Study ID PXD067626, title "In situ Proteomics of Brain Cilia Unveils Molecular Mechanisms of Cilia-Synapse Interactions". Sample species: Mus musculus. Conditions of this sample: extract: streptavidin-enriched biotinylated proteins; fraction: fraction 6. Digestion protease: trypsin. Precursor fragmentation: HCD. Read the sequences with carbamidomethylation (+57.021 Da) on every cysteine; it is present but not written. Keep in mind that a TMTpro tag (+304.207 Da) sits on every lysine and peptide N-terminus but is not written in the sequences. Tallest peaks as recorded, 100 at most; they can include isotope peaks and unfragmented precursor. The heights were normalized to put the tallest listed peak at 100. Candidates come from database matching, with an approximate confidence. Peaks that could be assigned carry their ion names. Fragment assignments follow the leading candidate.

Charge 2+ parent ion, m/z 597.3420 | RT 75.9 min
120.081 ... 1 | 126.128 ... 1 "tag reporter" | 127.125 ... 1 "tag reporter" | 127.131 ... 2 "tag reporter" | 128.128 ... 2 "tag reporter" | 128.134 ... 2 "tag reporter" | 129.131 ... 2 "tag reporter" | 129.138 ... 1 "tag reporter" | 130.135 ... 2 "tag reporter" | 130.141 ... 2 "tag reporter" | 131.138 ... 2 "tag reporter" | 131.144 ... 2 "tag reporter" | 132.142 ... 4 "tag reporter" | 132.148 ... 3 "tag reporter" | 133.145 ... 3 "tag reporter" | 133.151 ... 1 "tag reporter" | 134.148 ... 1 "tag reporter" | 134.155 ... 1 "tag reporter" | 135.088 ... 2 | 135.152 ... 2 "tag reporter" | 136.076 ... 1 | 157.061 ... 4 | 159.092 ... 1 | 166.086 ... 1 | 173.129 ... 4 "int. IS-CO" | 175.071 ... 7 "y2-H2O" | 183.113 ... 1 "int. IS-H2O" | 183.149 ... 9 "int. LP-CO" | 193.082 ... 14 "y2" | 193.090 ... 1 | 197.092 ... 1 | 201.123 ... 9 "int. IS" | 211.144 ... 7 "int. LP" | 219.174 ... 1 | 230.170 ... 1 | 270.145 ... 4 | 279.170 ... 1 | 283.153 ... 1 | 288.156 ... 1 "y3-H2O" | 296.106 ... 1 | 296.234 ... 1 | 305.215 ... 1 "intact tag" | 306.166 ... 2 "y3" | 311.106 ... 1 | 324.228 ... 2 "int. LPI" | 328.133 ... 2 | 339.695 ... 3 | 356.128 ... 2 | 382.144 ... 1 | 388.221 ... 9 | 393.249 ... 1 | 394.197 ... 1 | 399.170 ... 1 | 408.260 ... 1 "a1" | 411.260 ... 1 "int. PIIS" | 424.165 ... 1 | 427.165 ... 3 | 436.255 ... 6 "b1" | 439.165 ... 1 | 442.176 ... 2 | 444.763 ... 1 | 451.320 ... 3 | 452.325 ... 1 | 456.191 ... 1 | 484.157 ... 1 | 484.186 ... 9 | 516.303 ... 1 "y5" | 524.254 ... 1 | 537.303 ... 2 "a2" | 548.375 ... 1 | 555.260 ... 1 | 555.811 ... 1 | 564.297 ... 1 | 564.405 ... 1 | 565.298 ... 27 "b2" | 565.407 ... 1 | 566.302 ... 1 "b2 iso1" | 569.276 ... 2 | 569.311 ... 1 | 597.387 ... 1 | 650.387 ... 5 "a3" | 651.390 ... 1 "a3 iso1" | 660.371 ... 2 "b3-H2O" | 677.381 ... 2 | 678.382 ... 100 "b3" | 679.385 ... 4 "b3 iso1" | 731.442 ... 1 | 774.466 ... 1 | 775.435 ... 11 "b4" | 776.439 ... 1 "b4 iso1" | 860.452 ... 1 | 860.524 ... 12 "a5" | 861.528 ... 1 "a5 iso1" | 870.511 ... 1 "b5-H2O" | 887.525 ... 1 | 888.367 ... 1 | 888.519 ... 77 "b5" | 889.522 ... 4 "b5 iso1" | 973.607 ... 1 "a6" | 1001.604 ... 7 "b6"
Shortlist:
1. MELPIISS - firm, 99%
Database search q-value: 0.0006 | Protein match: Long-chain-fatty-acid--CoA ligase ACSBG1 (Acsbg1, Q99PU5) | Location: 586-593 | Organism: Mus musculus | Neutral mass: 1192.669 Da | Order not fixed by the main ion series: none